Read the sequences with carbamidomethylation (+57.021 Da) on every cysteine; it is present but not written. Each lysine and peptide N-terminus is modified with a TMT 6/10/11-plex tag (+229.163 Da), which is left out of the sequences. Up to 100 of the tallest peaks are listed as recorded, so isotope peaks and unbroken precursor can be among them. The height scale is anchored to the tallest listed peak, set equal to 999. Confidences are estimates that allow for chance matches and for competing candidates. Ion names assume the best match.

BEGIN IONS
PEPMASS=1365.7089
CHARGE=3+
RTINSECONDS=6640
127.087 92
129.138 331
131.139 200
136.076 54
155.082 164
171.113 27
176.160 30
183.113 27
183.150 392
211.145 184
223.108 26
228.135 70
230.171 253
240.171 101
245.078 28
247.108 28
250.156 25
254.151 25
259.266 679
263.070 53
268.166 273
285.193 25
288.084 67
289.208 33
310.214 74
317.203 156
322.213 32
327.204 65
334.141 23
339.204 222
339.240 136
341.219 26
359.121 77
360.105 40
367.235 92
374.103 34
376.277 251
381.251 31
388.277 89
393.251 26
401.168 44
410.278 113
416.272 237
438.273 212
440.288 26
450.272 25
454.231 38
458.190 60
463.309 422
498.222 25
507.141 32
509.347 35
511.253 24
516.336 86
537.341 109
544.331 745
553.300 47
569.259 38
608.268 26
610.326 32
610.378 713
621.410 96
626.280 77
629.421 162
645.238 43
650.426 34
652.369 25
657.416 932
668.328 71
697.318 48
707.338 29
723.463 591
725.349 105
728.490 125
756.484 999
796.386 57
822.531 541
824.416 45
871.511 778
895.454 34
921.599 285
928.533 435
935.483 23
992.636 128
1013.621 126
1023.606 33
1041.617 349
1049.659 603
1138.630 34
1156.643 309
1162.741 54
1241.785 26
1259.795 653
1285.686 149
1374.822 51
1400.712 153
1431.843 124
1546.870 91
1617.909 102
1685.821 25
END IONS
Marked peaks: [(127.09, "int. GP-CO"), (129.14, "reporter"), (131.14, "reporter"), (136.08, "Imm-Y"), (155.08, "int. GP"), (171.11, "int. GI"), (183.15, "int. PI-CO"), (211.15, "int. PI"), (228.14, "int. VQ"), (230.17, "tag ion"), (245.08, "int. DE"), (254.15, "int. VGP"), (263.07, "int. DM(ox)"), (268.17, "int. GPI"), (288.08, "int. N(deam)GD"), (289.21, "a1+"), (310.21, "int. PIV"), (317.20, "b1+"), (327.20, "int. GAVV"), (339.20, "int. PIGA"), (341.22, "int. VQL"), (359.12, "int. AN(deam)GD"), (360.11, "int. DED"), (367.24, "int. VGPI"), (376.28, "y1+"), (381.25, "int. PIVA"), (388.28, "a2+"), (401.17, "int. N(deam)GID"), (416.27, "b2+"), (438.27, "int. PIGAV"), (440.29, "int. VQLV"), (463.31, "y2+"), (507.14, "int. DEDM(ox)"), (516.34, "a3+"), (537.34, "int. PIGAVV"), (544.33, "b3+"), (553.30, "int. PIVAN(deam)G"), (610.38, "y3+"), (629.42, "a4+"), (657.42, "b4+"), (723.46, "y4+"), (728.49, "a5+"), (756.48, "b5+"), (822.53, "y5+"), (871.51, "b6+"), (921.60, "y6+"), (928.53, "b7+"), (992.64, "y7+"), (1013.62, "a8+"), (1023.61, "b8-H2O+"), (1041.62, "b8+"), (1049.66, "y8+"), (1138.63, "b9-H2O+"), (1156.64, "b9+"), (1162.74, "y9+"), (1241.79, "y10-H2O+"), (1259.80, "y10+"), (1285.69, "b10+"), (1374.82, "y11+"), (1400.71, "b11+"), (1431.84, "y12+"), (1546.87, "y13+"), (1617.91, "y14+")]
Top candidate: SVQLVN(deam)GIDEDM(ox)NSYTVGPIVAN(deam)GDPIGAVVIFSK [near certain, 99%]
Modified residues: deamidation on N6, oxidation on M12 and deamidation on N23
Calculated monoisotopic mass: 4094.1175 Da
Intensity explained: 86%
Backbone bonds with an ion: 25 of 34
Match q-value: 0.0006
Organism: Bacillus subtilis
Measured neutral mass: 4094.105 Da

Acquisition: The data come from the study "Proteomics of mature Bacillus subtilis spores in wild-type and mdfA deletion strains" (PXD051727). The sample originates from Bacillus subtilis PY79. Enzymatic digestion was performed using trypsin. The data come from Orbitrap Fusion.